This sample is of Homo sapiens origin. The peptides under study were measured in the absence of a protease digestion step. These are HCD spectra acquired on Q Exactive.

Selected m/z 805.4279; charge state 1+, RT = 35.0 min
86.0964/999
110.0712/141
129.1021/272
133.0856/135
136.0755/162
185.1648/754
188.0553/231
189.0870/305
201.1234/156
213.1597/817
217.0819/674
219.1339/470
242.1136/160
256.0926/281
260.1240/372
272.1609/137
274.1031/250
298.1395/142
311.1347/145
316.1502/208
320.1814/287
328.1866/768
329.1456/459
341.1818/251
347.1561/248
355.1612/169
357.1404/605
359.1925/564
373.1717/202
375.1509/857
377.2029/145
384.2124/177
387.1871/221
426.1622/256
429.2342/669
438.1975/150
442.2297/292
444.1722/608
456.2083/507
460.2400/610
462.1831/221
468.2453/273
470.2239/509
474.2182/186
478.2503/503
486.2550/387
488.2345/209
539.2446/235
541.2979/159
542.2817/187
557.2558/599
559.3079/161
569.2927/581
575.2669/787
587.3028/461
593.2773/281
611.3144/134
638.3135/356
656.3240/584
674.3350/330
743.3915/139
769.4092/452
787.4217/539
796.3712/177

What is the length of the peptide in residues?
It has 8 residues.

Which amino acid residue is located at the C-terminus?
Residue: leucine or isoleucine (L/I).

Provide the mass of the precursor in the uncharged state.
804.421 Da, obtained as 1 × (m/z − 1.00728).

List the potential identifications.
- IVDTGTSL (very high, 99%)

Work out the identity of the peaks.
86.0964 imm. L/I
185.1648 a2
189.0870 TS internal
201.1234 y2-H2O
213.1597 b2
217.0819 DT internal
219.1339 y2
242.1136 TGT-H2O internal
256.0926 DTG-H2O internal
260.1240 TGT internal
274.1031 DTG internal
298.1395 VDT-H2O internal
316.1502 VDT internal
320.1814 y3
328.1866 b3
347.1561 TGTS internal
359.1925 y4-H2O
373.1717 VDTG internal
375.1509 DTGT internal
377.2029 y4
429.2342 b4
460.2400 y5-H2O
468.2453 b5-H2O
478.2503 y5
486.2550 b5
559.3079 a6
569.2927 b6-H2O
575.2669 y6-H2O
587.3028 b6
593.2773 y6
656.3240 b7-H2O
674.3350 b7
787.4217 prec-H2O